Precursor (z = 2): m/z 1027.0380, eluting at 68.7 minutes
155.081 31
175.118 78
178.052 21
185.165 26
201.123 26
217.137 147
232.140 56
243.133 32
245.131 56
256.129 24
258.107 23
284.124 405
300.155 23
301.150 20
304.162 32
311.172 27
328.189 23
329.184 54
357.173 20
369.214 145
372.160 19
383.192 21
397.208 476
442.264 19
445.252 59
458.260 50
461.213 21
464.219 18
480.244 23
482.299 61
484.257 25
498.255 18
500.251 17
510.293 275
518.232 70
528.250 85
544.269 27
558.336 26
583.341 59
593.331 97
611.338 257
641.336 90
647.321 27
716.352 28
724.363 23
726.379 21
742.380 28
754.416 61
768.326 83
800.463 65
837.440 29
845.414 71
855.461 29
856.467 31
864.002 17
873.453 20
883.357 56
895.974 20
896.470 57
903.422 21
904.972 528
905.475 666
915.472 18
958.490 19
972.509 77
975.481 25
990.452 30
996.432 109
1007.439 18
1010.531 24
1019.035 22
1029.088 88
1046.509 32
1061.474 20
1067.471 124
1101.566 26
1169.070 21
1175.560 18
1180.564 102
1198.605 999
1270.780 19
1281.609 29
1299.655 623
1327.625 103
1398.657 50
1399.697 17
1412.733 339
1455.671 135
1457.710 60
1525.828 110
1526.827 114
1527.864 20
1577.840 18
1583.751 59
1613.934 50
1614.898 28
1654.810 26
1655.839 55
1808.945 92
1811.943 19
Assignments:
m/z 175.118: y1 +R
m/z 232.140: y2 +G
m/z 445.252: y4 +NV
m/z 558.336: y5 +L
m/z 800.463: y7 +IE
m/z 972.509: y9 +GD
m/z 1198.605: y11 +PE
m/z 1299.655: y12 +T
m/z 1412.733: y13 +I
m/z 1525.828: y14 +I
m/z 1808.945: y17 +PGE
m/z 904.972: y17²⁺
m/z 245.131: b2 +MI
m/z 528.250: b5 +PGE
m/z 641.336: b6 +I
m/z 754.416: b7 +I
m/z 855.461: b8 +T
m/z 895.974: y17-H2O²⁺
m/z 217.137: a2
m/z 500.251: a5
m/z 155.081: int PG
m/z 243.133: int EI
m/z 284.124: int PGE
m/z 300.155: int GEI
m/z 397.208: int IPGE
m/z 510.293: int PGEII
m/z 611.338: int PGEIIT
m/z 856.467: b8+i
m/z 905.475: y17²⁺+i
m/z 1526.827: y14+i
Assignment: MIPGEIITPEGDIELNVGR (confidence 0.99)
Modifications: none
Calculated monoisotopic mass: 2052.0561 Da
Error: +2.6 ppm
Share of listed intensity explained: 67%
Cleavages seen: 11 of 18
Protein: Urease subunit beta (ureB, P74386)
Location: 4-22
Organism: Synechocystis sp.
Precursor neutral mass: 2052.061 Da
Cleavage: one end was not made by the enzyme

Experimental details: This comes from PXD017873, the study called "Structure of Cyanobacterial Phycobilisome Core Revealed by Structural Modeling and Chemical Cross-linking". Source organism: Synechocystis sp. PCC 6803 substr. GT-S. Digestion enzyme: trypsin. Acquisition was done on Q Exactive HF.